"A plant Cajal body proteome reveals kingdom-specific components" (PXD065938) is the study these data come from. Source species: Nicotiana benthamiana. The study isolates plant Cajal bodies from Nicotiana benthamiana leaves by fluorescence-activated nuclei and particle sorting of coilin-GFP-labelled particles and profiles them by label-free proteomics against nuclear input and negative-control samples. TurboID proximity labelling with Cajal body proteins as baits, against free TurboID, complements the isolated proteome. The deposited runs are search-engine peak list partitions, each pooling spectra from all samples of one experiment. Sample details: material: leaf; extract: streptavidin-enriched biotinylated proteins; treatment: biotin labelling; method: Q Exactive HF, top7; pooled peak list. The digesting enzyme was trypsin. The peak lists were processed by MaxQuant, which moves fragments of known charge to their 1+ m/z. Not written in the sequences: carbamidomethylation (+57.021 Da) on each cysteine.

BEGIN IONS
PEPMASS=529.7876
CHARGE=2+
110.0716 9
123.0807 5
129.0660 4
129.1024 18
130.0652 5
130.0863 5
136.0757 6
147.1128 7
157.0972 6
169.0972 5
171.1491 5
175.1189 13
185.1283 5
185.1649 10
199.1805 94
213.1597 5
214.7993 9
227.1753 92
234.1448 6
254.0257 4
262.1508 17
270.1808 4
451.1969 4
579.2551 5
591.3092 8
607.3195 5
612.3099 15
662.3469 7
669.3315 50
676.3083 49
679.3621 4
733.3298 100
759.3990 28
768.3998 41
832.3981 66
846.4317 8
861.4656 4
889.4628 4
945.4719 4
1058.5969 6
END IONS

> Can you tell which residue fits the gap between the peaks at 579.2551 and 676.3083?
The two peaks differ by 97.0532; this matches proline (P), residue mass 97.0528.

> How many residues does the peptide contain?
The peptide is 9 residues long.

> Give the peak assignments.
y1 at 175.1189, y3 at 451.1969, y4 at 579.2551, y5 at 676.3083, y6 at 733.3298, y7 at 832.3981, b2 at 227.1753, y5-CH4SO at 612.3099, y6-CH4SO at 669.3315, y7-CH4SO at 768.3998, a2 at 199.1805, int VG-CO at 129.1024, int VG at 157.0972, int LV-CO at 185.1649, int LV at 213.1597, int LVG at 270.1808

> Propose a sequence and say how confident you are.
  LLVGPQM[Oxidation]ER (prob. 99%)

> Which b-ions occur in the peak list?
b2.